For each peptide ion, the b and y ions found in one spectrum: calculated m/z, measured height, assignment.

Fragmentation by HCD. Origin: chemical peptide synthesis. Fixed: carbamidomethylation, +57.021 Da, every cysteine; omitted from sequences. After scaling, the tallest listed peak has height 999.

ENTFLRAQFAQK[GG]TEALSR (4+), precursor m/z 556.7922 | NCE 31
175.119 130 y1
244.093 140 b2
262.151 230 y2
338.685 30 y6²⁺
345.140 40 b3
375.235 310 y3
446.272 689 y4
459.754 210 y7²⁺
480.749 20 b8²⁺
523.783 130 y8²⁺
540.625 260 y13³⁺
559.302 170 y9²⁺
575.315 859 y5
578.320 310 y14³⁺
627.343 270 y15³⁺
632.836 130 y10²⁺
655.006 90 b16³⁺
661.025 190 y16³⁺
676.362 999 y6
699.040 30 y17³⁺
732.384 50 y12²⁺
810.434 30 y13²⁺
866.976 60 y14²⁺
918.500 270 y7
925.463 90 b15²⁺
940.510 30 y15²⁺
960.490 30 b8
1046.559 80 y8
1117.596 30 y9

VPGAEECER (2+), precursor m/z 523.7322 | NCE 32
175.119 10 y1
197.128 20 b2
464.192 20 y3
474.198 999 y8²⁺
593.235 40 y4
722.277 50 y5
793.315 50 y6
850.336 240 y7
947.389 70 y8

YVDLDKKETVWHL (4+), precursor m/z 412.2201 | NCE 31
132.102 300 y1
263.139 180 b2
269.161 859 y2
277.658 40 y4²⁺
328.182 40 y5²⁺
378.166 150 b3
423.571 140 y10³⁺
455.240 689 y3
456.751 100 y7²⁺
461.914 260 y11³⁺
494.937 230 y12³⁺
520.798 360 y8²⁺
554.309 150 y4
578.311 380 y9²⁺
634.854 360 y10²⁺
655.356 140 y5
692.367 999 y11²⁺
784.399 160 y6
912.494 130 y7

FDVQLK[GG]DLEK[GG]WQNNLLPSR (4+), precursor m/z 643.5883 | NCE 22
175.119 30 y1
180.106 90 y3²⁺
236.648 40 y4²⁺
262.151 10 y2
263.103 140 b2
359.204 999 y3
362.171 50 b3
407.233 20 y7²⁺
471.262 40 y8²⁺
472.288 549 y4
480.743 40 b7²⁺
490.230 60 b4
564.301 40 y9²⁺
576.301 140 y13³⁺
585.372 170 y5
586.965 20 b12³⁺
601.806 40 b9²⁺
603.314 80 b5
624.979 60 b13³⁺
657.013 60 y14³⁺
662.994 150 b14³⁺
685.370 80 y10²⁺
694.708 60 y15³⁺
699.415 60 y6
700.688 220 b15³⁺
722.875 50 b10²⁺
737.394 60 y16³⁺
738.383 50 b16³⁺
749.892 100 y11²⁺
770.417 150 y17³⁺
770.734 170 b17³⁺
806.434 40 y12²⁺
808.759 70 y18³⁺
813.458 70 y7
815.915 30 b11²⁺
845.452 30 b6
863.947 230 y13²⁺
879.944 60 b12²⁺
936.966 60 b13²⁺
960.479 40 b7
993.987 170 b14²⁺
1050.529 190 b15²⁺
1107.071 20 b16²⁺
1202.605 30 b9

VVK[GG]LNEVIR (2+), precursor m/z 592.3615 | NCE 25
175.119 110 y1
199.144 200 b2
288.203 80 y2
387.271 60 y3
441.282 300 b3
493.293 999 y7²⁺
516.314 60 y4
542.827 410 y8²⁺
554.366 110 b4
630.357 330 y5
668.409 20 b5
743.441 669 y6
797.452 30 b6
896.520 50 b7
985.579 579 y7
1009.604 60 b8
1084.647 20 y8

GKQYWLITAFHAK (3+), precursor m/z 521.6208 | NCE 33
147.113 90 y1
186.124 90 b2
218.150 70 y2
287.161 20 y5²⁺
314.182 50 b3
332.166 50 b5²⁺
337.685 110 y6²⁺
355.209 240 y3
388.708 60 b6²⁺
394.227 40 y7²⁺
477.246 90 b4
502.277 240 y4
573.314 330 y5
663.325 230 b5
674.362 999 y6
753.417 20 y12²⁺
776.409 380 b6
787.446 340 y7
889.493 30 b7
900.530 70 y8
1086.609 10 y9

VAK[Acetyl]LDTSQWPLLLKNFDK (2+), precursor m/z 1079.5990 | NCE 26
147.113 50 y1
341.218 819 b3
454.302 80 b4
523.251 300 y4
569.329 80 b5
651.346 420 y5
670.377 110 b6
764.430 240 y6
877.514 80 y7
885.468 110 b8
909.493 80 y15²⁺
994.546 240 y16²⁺
1006.546 130 b17²⁺
1071.547 639 b9
1087.651 999 y9
1273.730 390 y10
1488.821 90 y12
1589.869 80 y13
1704.896 110 y14

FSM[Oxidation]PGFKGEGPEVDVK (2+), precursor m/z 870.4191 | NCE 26
147.113 330 y1
235.108 50 b2
246.181 989 y2
361.208 190 y3
382.143 320 b3
460.277 150 y4
536.217 60 b5
679.851 999 y13²⁺
683.286 60 b6
743.393 260 y7
747.832 350 b14²⁺
753.369 400 y14²⁺
796.885 110 y15²⁺
797.366 240 b15²⁺
929.457 380 y9
997.445 210 b9
1057.552 210 y10
1280.562 50 b12
1358.695 490 y13
1379.630 60 b13
1494.657 350 b14

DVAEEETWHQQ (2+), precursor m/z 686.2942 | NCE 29
147.076 100 y1
215.103 999 b2
275.135 100 y2
286.140 509 b3
350.164 20 y5²⁺
412.194 629 y3
415.182 170 b4
479.207 20 y7²⁺
543.728 20 y8²⁺
544.225 80 b5
579.247 50 y9²⁺
598.273 290 y4
673.268 40 b6
699.321 380 y5
774.315 30 b7
828.363 370 y6
957.406 579 y7
1086.449 330 y8
1097.453 20 b9
1157.486 470 y9
1225.512 20 b10

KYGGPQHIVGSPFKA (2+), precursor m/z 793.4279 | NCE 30
218.150 999 y2
292.166 106 b2
349.187 64 b3
365.218 128 y3
384.693 128 b7²⁺
406.208 85 b4
441.235 128 b8²⁺
462.271 702 y4
490.769 85 b9²⁺
519.280 64 b10²⁺
549.303 149 y5
562.796 234 b11²⁺
590.827 43 y11²⁺
606.325 383 y6
611.322 191 b12²⁺
619.338 64 y12²⁺
631.320 149 b6
647.849 298 y13²⁺
684.857 361 b13²⁺
705.393 319 y7
729.380 319 y14²⁺
748.904 531 b14²⁺
768.379 319 b7
818.477 149 y8
881.463 383 b8
955.536 149 y9
980.531 383 b9
1037.553 149 b10
1124.585 489 b11
1180.647 85 y11
1221.637 21 b12
1237.669 43 y12
1294.690 106 y13
1368.706 85 b13

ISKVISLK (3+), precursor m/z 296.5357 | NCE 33
147.113 999 y1
201.123 250 b2
260.197 400 y2
329.218 80 b3
344.242 20 y6²⁺
347.229 869 y3
428.287 110 b4
460.313 380 y4
541.371 40 b5
559.381 500 y5
687.476 30 y6

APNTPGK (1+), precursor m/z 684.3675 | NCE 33
147.113 70 y1
169.097 100 b2
204.134 110 y2
283.140 100 b3
301.187 999 y3
384.188 350 b4
402.235 210 y4
481.241 40 b5
516.278 50 y5
538.262 20 b6
613.330 160 y6

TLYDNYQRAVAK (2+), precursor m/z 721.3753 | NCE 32
147.113 400 y1
215.139 839 b2
218.150 649 y2
317.218 80 y3
378.202 80 b3
388.255 80 y4
475.264 240 y8²⁺
493.229 70 b4
527.751 90 b8²⁺
532.778 100 y9²⁺
544.357 150 y5
563.270 170 b9²⁺
607.272 30 b5
614.309 999 y10²⁺
670.852 210 y11²⁺
672.415 230 y6
770.336 40 b6
835.478 200 y7
949.521 490 y8
1054.495 90 b8
1064.548 659 y9
1125.532 180 b9
1224.601 390 b10
1227.612 959 y10
1295.638 230 b11